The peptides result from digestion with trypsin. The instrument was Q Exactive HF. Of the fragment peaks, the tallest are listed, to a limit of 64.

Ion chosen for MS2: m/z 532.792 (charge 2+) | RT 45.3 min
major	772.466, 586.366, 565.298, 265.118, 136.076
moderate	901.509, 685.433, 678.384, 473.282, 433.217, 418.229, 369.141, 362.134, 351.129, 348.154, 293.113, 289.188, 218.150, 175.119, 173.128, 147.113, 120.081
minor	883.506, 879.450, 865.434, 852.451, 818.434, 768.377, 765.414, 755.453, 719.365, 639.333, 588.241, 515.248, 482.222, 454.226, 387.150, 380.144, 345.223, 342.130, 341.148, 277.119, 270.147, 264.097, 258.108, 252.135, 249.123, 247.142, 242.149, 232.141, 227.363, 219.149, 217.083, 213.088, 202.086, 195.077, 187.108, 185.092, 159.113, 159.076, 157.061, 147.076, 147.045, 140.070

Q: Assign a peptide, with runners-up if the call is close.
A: YESVLQLGR, probability 99%

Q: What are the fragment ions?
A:
136.076,imm Y
159.113,internal-SV-CO
175.119,y1+
187.108,internal-SV
217.083,internal-ES
232.141,y2+
242.149,internal-LQ
265.118,a2+
293.113,b2+
345.223,y3+
362.134,b3-H2O+
380.144,b3+
473.282,y4+
586.366,y5+
685.433,y6+
772.466,y7+
883.506,y8-H2O+
901.509,y8+

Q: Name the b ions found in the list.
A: b2 and b3.